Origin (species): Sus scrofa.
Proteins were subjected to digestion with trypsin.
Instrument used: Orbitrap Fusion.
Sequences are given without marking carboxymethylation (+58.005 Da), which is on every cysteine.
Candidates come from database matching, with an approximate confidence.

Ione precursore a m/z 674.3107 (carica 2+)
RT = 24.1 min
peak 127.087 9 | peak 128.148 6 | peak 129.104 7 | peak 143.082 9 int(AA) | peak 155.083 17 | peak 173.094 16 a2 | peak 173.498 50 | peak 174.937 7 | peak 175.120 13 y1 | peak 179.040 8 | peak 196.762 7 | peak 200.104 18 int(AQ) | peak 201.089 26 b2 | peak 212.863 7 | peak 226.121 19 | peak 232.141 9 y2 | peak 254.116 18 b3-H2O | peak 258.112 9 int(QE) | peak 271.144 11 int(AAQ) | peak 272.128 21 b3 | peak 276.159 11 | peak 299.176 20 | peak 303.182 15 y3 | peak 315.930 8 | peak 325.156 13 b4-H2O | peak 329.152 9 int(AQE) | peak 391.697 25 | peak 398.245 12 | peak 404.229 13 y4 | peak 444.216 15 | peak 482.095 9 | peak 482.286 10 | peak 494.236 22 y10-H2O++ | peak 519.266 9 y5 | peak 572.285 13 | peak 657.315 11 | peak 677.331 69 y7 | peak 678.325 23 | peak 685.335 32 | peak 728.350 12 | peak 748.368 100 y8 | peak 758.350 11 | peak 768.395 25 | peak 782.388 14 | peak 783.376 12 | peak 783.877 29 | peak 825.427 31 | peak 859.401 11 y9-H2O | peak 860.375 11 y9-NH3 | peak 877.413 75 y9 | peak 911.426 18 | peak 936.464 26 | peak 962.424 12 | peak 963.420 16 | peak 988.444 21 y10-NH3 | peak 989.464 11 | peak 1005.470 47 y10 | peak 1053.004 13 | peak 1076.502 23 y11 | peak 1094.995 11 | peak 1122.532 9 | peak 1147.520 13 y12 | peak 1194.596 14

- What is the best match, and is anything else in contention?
  EAAAQEAGTDTAGR - secure, 99%